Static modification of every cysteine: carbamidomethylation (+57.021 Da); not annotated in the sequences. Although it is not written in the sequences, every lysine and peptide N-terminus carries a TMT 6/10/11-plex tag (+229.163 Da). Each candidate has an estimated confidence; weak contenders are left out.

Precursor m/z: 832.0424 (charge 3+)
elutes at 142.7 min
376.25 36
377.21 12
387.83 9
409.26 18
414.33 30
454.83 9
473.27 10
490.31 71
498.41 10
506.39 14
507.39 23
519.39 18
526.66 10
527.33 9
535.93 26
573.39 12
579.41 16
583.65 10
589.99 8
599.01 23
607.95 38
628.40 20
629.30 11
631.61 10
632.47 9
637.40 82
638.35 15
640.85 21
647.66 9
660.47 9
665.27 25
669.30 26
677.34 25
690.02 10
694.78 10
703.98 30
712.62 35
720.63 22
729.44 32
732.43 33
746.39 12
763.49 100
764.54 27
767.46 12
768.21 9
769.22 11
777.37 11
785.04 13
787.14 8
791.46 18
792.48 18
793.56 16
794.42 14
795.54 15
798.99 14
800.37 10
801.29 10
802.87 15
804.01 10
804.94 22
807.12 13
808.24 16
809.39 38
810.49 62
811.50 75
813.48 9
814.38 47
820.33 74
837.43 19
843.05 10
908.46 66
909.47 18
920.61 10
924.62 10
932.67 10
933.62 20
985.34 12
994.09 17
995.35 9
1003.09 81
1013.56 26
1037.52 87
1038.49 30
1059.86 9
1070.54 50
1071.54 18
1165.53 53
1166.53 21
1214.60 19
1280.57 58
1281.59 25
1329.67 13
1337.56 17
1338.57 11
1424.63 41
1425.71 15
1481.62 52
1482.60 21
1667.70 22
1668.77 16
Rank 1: FEGNCAEQDGSGWW(kyn)M(ox)NK, probability 85%
PTMs: oxidation to kynurenine on W14 and oxidation on M15
Calculated monoisotopic mass: 2493.1095 Da
Precursor error: -1.7 ppm
Explained intensity: 61%
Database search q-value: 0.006
Source protein: Fibrinogen gamma chain (Fgg, Q8VCM7)
Residues: 347-363
Protein's organism: Mus musculus
Order taken from the database: F1-E2, G3-N4
Identified fragments: 376.25: y1; 414.33: y4++; 473.27: y2-NH3; 490.31: y2; 506.39: b2; 507.39: y5++; 535.93: y6++; 579.41: y7++; 607.95: y8++; 637.40: y3; 638.35: y3 iso1; 640.85: b9++; 665.27: y9++; 669.30: b10++; 677.34: b4; 703.98: b11-H2O++; 712.62: b11++; 729.44: y10++; 732.43: b12-H2O++; 809.39: y4-H2O; 820.33: b5-NH3 or y12-H2O++; 837.43: b5; 908.46: b6; 994.09: b15-H2O++; 1003.09: b15++; 1013.56: y5; 1037.52: b7; 1038.49: b7 iso1; 1059.86: b16++ or y16++; 1070.54: y6; 1071.54: y6 iso1; 1165.53: b8; 1166.53: b8 iso1; 1214.60: y8; 1280.57: b9; 1281.59: b9 iso1; 1329.67: y9; 1337.56: b10; 1338.57: b10 iso1; 1424.63: b11; 1425.71: b11 iso1; 1481.62: b12; 1482.60: b12 iso1; 1667.70: b13; 1668.77: b13 iso1

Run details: The sample was obtained from Mus musculus. The protease here was trypsin. Instrument used: Orbitrap Fusion Lumos. Fragmentation used: CID. Expect fragment mass errors of up to 0.5 m/z.